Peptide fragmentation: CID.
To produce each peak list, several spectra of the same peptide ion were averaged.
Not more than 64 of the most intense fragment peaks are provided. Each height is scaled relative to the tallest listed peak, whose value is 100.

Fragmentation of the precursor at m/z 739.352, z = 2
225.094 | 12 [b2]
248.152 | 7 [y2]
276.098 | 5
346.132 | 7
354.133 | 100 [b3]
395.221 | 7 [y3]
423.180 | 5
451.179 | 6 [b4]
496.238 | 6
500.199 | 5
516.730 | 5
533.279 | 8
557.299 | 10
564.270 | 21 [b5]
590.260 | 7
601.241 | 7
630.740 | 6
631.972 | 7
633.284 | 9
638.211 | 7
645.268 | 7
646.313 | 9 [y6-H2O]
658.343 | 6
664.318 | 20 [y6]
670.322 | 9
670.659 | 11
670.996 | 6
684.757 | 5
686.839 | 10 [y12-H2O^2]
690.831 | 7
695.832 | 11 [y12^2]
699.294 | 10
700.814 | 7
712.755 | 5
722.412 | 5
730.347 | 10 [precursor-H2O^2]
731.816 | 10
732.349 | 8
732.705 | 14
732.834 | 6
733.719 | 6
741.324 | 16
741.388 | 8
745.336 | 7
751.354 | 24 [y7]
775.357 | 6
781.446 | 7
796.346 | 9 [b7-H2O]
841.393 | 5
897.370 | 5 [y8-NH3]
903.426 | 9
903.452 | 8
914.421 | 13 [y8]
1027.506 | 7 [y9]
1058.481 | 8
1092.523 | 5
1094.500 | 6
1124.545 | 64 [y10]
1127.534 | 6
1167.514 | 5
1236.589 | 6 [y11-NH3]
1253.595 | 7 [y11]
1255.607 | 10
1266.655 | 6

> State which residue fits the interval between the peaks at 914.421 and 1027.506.
The difference is 113.085, which corresponds to leucine or isoleucine (L/I), residue mass 113.084.

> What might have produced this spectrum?
SHEPIYSPGDFTK
Confidence: almost certain

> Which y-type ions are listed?
y2, y3, y6, y7, y8, y9, y10, y11 and y12.